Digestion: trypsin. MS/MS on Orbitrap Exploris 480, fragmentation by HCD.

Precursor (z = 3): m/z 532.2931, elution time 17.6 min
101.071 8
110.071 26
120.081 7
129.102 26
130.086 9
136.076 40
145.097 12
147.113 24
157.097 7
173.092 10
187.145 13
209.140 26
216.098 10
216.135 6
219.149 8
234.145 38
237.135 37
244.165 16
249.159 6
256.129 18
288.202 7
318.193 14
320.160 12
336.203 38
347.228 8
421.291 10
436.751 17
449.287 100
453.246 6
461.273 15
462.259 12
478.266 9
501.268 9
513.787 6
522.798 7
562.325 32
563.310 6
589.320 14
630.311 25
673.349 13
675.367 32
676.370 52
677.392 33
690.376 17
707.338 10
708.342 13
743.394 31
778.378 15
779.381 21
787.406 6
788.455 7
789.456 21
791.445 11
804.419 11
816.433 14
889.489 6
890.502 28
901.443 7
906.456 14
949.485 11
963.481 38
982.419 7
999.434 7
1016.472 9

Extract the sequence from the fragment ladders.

Since the precursor at m/z 532.2931 has charge 3+, its neutral mass is 1593.857 Da.

For the y series, read from the C-terminus and start from water plus a proton (19.018):
y1 147.113: +128.095 = K
y2 234.145: +87.032 = S
y3 347.228: +113.083 = L/I
y4 461.273: +114.045 = N
y5 562.325: +101.052 = T
y6 690.376: +128.051 = Q
y7 804.419: +114.043 = N
Subtract the last y ion from the whole peptide (MH+): 790.45 = a stretch of undetermined residues

b ions read from the N-terminal end; the starting point is a proton (1.007):
b2 237.135: +236.128 = a mass that would fit H + V
b3 336.203: +99.068 = V
b4 449.287: +113.084 = L/I
b6 677.392: +228.105 = a mass that would fit D + L/I, or E + V, or M + P, or N + N
b7 791.445: +114.053 = N

What the steps support is <gap 236.128>VL<gap 228.105>NNQTNLSK; they leave the rest open. L stands for leucine or isoleucine, which have the same mass.

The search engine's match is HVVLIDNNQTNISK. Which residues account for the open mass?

- HV: calculated 236.127, observed 236.128
- ID: calculated 228.111, observed 228.105
Whole peptide: calculated 1593.847 Da, measured 1593.857.

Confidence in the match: 0.99
Peak assignments: 101.07: imm Q, 110.07: imm H, 129.10: y(1)-H2O, 130.09: y(1)-NH3, 147.11: y(1), 209.14: a(2), 216.10: internal TN, 216.14: y(2)-H2O, 234.15: y(2), 237.14: b(2), 318.19: b(3)-H2O, 336.20: b(3), 347.23: y(3), 421.29: a(4), 449.29: b(4), 453.25: b(8)++, 461.27: y(4), 562.33: y(5), 673.35: y(6)-NH3, 677.39: b(6), 690.38: y(6), 787.41: y(7)-NH3, 791.45: b(7), 804.42: y(7), 901.44: y(8)-NH3, 1016.47: y(9)-NH3
Looks chimeric with: VGYLEQEPK (2+, m/z 531.78): 157.10: b(2), 244.17: y(2), 320.16: b(3), 501.27: y(4), 630.31: y(5), 743.39: y(6), 906.46: y(7), 963.48: y(8)